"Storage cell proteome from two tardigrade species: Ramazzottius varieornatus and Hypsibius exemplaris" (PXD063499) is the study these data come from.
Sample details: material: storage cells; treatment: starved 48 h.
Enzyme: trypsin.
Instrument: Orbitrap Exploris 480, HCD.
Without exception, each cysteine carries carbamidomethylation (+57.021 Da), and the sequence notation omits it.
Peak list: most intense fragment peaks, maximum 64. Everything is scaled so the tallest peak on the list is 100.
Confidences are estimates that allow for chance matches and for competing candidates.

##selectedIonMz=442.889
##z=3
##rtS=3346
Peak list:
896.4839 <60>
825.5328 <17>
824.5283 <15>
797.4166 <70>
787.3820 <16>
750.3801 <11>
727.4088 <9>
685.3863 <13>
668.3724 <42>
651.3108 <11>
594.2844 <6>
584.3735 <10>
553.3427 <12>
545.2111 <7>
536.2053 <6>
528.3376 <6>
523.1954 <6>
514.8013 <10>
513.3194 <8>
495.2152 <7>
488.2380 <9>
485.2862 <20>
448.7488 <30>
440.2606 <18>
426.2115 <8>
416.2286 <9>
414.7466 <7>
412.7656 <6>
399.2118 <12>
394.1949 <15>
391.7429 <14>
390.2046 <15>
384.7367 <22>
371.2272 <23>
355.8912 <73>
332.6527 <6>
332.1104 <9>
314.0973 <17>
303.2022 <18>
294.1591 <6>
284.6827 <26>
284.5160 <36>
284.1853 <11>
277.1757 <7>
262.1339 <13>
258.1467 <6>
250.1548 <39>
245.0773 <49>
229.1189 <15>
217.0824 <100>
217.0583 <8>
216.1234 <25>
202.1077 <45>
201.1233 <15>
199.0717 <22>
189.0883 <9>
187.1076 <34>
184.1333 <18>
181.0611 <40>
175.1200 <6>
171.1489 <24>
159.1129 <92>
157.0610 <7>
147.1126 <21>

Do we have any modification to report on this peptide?
Negative.

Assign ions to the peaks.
[(147.1126, "y1"), (303.2022, "y3"), (440.2606, "y4"), (553.3427, "y5"), (277.1757, "y5++"), (668.3724, "y6"), (797.4166, "y7"), (399.2118, "y7++"), (896.4839, "y8"), (448.7488, "y8++"), (245.0773, "b2"), (332.1104, "b3"), (390.2046, "y7-H2O++"), (314.0973, "b3-H2O"), (217.0824, "a2")]

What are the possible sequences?
DESVVEDLHGVK
Conf.: 0.99

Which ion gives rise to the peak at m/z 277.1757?
Identity of m/z 277.1757: y5++ - the last 5 residues (LHGVK), charge 2+.

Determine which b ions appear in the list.
b2 and b3.

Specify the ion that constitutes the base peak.
The ion a2 gives the peak at m/z 217.0824; it corresponds to the first 2 residues (DE), charge 1+, minus CO.